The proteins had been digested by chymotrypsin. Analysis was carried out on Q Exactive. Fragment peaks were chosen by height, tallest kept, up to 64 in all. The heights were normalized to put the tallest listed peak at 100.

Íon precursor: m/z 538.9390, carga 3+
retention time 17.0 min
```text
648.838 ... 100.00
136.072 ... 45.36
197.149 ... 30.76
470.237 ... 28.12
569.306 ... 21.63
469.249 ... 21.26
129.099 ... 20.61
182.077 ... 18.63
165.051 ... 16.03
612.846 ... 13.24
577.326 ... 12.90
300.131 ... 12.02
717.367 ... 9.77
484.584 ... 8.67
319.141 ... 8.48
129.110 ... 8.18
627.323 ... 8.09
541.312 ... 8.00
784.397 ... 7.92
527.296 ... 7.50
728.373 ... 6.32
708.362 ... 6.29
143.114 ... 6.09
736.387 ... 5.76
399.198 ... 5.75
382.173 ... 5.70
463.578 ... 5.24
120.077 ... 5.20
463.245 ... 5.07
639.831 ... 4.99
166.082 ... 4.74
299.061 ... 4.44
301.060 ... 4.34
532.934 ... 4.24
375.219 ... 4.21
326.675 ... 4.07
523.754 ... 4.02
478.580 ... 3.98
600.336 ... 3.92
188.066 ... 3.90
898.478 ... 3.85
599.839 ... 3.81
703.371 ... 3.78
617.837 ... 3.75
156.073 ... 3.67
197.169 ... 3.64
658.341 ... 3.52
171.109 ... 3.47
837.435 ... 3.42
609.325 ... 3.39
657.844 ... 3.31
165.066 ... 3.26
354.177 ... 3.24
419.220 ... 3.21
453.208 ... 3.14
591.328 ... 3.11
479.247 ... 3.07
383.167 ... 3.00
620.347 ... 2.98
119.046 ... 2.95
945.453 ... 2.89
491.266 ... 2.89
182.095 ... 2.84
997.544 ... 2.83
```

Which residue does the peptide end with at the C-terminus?
Tyrosine, i.e. Y.

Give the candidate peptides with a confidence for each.
  (+27.99)-DRVAVTGGIRQDHY (85%)

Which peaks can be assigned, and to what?
b12^2+ = 648.838, b4 = 470.237, b5 = 569.306, b2 = 300.131, b13^2+ = 717.367, y2 = 319.141, a5 = 541.312, b8 = 784.397, b10^2+ = 527.296, b13-H2O^2+ = 708.362, y13^2+ = 736.387, b3 = 399.198, b3-NH3 = 382.173, b12-H2O^2+ = 639.831, prec-H2O^3+ = 532.934, b6-H2O^2+ = 326.675, y9^2+ = 523.754, y12^2+ = 658.341, b4-NH3 = 453.208, b11^2+ = 591.328, y8 = 945.453, y13^3+ = 491.266